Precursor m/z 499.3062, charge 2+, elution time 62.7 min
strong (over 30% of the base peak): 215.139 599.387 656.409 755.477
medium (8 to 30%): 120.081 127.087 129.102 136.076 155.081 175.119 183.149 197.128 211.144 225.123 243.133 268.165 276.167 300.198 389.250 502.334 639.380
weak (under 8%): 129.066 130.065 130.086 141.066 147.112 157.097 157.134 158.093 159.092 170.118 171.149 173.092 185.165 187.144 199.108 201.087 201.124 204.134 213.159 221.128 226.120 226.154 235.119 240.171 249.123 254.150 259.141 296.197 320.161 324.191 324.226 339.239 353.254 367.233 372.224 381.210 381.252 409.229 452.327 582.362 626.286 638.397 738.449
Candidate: ELVGPLLTR
Reliability: very strong
Modifications: none; Formula: C45H80N12O13; Calculated monoisotopic mass: 996.5968 Da; Mass error: +1.1 ppm; Share of listed intensity explained: 80%; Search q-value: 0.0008
Marked peaks: 127.087 [internal GP-CO] | 129.102 [internal VG-CO] | 155.081 [internal GP] | 157.097 [internal VG] | 158.093 [y1-NH3] | 175.119 [y1] | 183.149 [internal PL-CO] | 185.165 [internal LV-CO] | 211.144 [internal PL] | 213.159 [internal LV] | 215.139 [a2] | 225.123 [b2-H2O] | 243.133 [b2] | 254.150 [internal VGP] | 259.141 [y2-NH3] | 268.165 [internal GPL] | 276.167 [y2] | 300.198 [y5 2+] | 324.191 [b3-H2O] | 324.226 [internal PLL] | 367.233 [internal LVGP] | 372.224 [y3-NH3] | 381.210 [b4-H2O] | 381.252 [internal GPLL] | 389.250 [y3] | 502.334 [y4] | 582.362 [y5-NH3] | 599.387 [y5] | 638.397 [y6-H2O] | 639.380 [y6-NH3] | 656.409 [y6] | 738.449 [y7-NH3] | 755.477 [y7]

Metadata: Proteins were digested with trypsin. Spectra from Q Exactive.